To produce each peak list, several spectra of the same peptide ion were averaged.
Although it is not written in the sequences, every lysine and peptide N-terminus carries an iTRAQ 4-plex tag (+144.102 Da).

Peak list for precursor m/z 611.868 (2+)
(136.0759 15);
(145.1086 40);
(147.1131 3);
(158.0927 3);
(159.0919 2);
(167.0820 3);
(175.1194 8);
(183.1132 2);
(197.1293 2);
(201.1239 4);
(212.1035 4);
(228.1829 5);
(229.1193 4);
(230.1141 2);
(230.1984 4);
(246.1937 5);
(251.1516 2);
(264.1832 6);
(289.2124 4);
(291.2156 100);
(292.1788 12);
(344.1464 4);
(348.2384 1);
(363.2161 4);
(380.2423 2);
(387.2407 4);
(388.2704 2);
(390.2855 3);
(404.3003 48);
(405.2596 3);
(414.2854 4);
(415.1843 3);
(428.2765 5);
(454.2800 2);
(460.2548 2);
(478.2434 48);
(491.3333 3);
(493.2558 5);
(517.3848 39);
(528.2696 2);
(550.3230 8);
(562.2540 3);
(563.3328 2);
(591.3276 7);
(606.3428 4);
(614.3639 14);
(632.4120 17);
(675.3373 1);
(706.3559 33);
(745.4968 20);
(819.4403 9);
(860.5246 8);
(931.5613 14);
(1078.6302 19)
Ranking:
* FADLDLLK [very high]
Chemical formula: C52[13C]6H95N11[15N]2O15
Bond coverage: 7 of 7
Fragment assignments:
m/z 291.2156: y1
m/z 404.3003: y2
m/z 517.3848: y3
m/z 632.4120: y4
m/z 745.4968: y5
m/z 860.5246: y6
m/z 931.5613: y7
m/z 292.1788: b1
m/z 363.2161: b2
m/z 478.2434: b3
m/z 591.3276: b4
m/z 706.3559: b5
m/z 819.4403: b6
m/z 264.1832: a1
m/z 563.3328: a4
m/z 201.1239: int(DL-CO)
m/z 229.1193: int(DL)
m/z 344.1464: int(DLD)
m/z 415.1843: int(ADLD)
m/z 145.1086: intact tag

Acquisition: The sample was taken from Plasmodium falciparum. Fragment ions were generated by HCD.